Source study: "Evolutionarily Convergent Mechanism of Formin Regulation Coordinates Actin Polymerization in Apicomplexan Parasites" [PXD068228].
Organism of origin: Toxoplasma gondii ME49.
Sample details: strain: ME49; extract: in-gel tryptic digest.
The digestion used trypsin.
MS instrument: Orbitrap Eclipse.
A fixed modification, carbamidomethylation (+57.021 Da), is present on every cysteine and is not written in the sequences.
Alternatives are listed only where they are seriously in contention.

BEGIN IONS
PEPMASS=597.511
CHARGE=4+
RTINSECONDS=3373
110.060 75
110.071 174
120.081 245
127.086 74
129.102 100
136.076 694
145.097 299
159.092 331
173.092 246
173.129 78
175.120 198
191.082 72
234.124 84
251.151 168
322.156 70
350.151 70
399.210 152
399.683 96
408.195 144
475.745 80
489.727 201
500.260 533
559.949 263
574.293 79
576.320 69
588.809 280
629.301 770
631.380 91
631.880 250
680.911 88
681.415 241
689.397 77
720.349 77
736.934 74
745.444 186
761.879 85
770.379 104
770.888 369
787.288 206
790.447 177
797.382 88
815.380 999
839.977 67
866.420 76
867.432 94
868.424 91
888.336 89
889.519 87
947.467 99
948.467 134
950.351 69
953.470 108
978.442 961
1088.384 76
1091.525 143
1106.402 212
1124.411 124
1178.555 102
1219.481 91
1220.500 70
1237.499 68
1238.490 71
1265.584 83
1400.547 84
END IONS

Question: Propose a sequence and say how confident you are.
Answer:
#1 ATSMDHGMQYSSIYWETSHR	near certain

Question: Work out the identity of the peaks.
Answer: 110.071: imm(H) | 136.076: imm(Y) | 145.097: a2 | 159.092: imm(W) | 173.092: b2 | 175.120: y1 | 322.156: int(YW-CO) | 350.151: int(YW) | 399.210: y3 | 399.683: y6-NH3²⁺ | 408.195: y6²⁺ | 489.727: y7²⁺ | 500.260: y4 | 629.301: y5 | 815.380: y6 | 978.442: y7 | 1091.525: y8 | 1178.555: y9 | 1265.584: y10

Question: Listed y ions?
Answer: y1, y3, y4, y5, y6, y7, y8, y9 and y10.

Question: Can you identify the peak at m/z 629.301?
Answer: m/z 629.301 corresponds to y5, i.e. the last 5 residues (ETSHR), charge 1+.

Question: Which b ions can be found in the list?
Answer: b2.